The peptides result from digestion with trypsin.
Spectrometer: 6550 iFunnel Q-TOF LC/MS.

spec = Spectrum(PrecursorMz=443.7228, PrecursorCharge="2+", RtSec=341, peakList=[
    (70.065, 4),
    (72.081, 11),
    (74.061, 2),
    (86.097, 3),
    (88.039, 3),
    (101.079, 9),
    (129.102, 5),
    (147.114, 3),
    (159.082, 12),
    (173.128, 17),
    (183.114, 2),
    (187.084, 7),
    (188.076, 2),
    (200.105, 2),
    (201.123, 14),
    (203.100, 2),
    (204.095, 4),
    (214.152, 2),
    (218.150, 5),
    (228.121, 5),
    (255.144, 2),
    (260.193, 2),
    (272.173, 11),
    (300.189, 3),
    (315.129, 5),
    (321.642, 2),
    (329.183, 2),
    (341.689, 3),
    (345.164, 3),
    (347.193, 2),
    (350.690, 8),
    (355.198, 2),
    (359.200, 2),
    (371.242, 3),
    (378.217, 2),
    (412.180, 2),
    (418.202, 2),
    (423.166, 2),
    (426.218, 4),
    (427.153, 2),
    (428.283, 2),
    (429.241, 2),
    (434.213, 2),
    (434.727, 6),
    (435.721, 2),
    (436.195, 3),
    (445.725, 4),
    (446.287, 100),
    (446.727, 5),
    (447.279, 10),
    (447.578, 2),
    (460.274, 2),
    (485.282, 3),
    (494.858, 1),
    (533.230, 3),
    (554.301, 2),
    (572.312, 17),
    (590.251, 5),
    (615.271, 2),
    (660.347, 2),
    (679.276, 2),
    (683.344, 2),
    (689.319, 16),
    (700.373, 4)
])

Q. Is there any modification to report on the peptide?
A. No modifications to list.

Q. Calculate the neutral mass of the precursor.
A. M = (m/z − 1.00728) × 2 = 885.431 Da.

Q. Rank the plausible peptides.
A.
#1 DAQSNVPR - 99%

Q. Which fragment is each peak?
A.
272.17: y2
371.24: y3
485.28: y4
572.31: y5
700.37: y6
350.69: y6++
315.13: b3
615.27: b6
255.14: y2-NH3
554.30: y5-H2O
683.34: y6-NH3
341.69: y6-H2O++
88.04: a1
70.07: imm(P)
72.08: imm(V)

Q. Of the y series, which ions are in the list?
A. y2, y3, y4, y5 and y6.

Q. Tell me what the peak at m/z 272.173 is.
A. Peak at m/z 272.173, assigned y2: the last 2 residues (PR), charge 1+.